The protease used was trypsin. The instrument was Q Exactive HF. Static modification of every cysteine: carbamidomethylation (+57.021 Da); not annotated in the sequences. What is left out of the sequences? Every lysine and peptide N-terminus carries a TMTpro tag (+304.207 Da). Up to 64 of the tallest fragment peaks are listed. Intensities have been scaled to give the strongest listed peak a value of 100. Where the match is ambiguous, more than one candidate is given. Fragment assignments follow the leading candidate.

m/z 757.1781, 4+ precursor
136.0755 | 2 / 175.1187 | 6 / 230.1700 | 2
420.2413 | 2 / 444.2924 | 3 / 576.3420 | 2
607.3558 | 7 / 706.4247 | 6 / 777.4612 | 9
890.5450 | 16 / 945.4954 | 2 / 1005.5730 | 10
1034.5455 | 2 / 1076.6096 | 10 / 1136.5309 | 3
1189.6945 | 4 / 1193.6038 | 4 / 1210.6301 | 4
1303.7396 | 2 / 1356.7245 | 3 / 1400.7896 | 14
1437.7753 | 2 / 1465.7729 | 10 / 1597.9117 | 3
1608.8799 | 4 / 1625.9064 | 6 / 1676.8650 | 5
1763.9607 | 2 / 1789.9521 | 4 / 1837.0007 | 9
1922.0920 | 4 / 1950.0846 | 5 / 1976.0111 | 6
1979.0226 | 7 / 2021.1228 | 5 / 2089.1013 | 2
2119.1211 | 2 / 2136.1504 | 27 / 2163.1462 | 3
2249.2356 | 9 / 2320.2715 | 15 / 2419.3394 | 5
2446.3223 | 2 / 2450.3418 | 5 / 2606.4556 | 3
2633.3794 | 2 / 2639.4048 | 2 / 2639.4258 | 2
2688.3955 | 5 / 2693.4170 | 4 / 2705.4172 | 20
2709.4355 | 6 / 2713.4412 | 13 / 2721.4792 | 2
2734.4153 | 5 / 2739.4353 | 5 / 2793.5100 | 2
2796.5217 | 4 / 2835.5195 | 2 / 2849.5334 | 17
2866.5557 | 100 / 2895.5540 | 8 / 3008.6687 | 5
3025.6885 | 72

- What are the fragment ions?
  175.1187 is y1 +R, 444.2924 is y4 +GVL, 607.3558 is y5 +Y, 706.4247 is y6 +V, 777.4612 is y7 +A, 890.5450 is y8 +L, 1005.5730 is y9 +D, 1076.6096 is y10 +A, 1189.6945 is y11 +L, 1303.7396 is y12 +N, 1400.7896 is y13 +P, 2450.3418 is y20, 2606.4556 is y21 +R, 420.2413 is b1 +D, 576.3420 is b2 +R, 1193.6038 is b8, 1625.9064 is b9 +K, 1837.0007 is b11 +PN, 1950.0846 is b12 +L, 2021.1228 is b13 +A, 2136.1504 is b14 +D, 2249.2356 is b15 +L, 2320.2715 is b16 +A, 2419.3394 is b17 +V, 2639.4258 is b19 +YG, 1608.8799 is b9-NH3, 2119.1211 is b14-NH3, 2721.4792 is b20-NH3, 1597.9117 is a9, 1922.0920 is a12, 3025.6885 is precursor, 136.0755 is immonium Y

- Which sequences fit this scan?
  DRPFMGGQKPNLADLAVYGVLR
ID confidence: secure, 99%
Alternatives: none found